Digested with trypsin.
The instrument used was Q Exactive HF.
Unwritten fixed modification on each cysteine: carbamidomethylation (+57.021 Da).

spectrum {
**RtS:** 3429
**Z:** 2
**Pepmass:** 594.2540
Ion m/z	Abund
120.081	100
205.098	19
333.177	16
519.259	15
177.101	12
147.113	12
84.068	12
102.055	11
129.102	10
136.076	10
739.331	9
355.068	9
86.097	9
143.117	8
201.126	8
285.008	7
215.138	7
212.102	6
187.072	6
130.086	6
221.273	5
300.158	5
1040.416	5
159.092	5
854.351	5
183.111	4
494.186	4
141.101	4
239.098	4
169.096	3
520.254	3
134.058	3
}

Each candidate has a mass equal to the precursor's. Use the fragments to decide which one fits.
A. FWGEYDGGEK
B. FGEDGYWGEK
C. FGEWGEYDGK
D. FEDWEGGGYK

Best fit: B
Matched b and y fragment ions: 4 for A, 6 for B, 3 for C and 2 for D.

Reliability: 99%
Peaks accounted for:
m/z 120.081: Imm-F
m/z 205.098: b2
m/z 333.177: y3
m/z 519.259: y4
m/z 177.101: a2
m/z 147.113: y1
m/z 102.055: Imm-E
m/z 129.102: y1-H2O
m/z 136.076: Imm-Y
m/z 739.331: y6
m/z 187.072: int. GE
m/z 130.086: y1-NH3
m/z 1040.416: y9
m/z 159.092: Imm-W